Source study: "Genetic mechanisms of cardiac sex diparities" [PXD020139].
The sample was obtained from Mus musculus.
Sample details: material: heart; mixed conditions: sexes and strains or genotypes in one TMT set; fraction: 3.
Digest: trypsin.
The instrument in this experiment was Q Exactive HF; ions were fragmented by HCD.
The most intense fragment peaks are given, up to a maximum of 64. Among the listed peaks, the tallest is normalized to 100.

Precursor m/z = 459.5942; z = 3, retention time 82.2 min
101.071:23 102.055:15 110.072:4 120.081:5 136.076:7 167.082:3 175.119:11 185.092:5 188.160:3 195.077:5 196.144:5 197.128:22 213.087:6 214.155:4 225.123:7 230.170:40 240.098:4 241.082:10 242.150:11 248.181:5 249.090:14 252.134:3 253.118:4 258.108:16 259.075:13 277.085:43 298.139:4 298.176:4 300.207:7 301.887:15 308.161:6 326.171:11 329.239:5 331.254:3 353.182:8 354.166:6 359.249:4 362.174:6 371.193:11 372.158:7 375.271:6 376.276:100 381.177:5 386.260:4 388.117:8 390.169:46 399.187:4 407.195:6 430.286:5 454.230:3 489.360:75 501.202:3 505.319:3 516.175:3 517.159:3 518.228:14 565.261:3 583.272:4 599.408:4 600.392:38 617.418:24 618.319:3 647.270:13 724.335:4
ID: M[Oxidation]ELQEIQLK[TMT6plex] (50%) / M[Oxidation]EIQEIQLK[TMT6plex] (50%)
These differ only by I and L, which have the same mass.
Measured neutral mass: 1375.761 Da
Labelled peaks, taking the likeliest candidate:
376.28	y1
489.36	y2
617.42	y3
277.09	b2
390.17	b3
518.23	b4
647.27	b5
359.25	y1-17
599.41	y3-18
600.39	y3-17
213.09	b2-64
259.08	b2-18
326.17	b3-64
372.16	b3-18
454.23	b4-64
501.20	b4-17
583.27	b5-64
249.09	a2
362.17	a3
214.16	int(LQ-28)
240.10	int(QE-18)
242.15	int(LQ)
258.11	int(QE)
353.18	int(ELQ-18)
371.19	int(ELQ)
101.07	immonium Q
102.06	immonium E
230.17	tag ion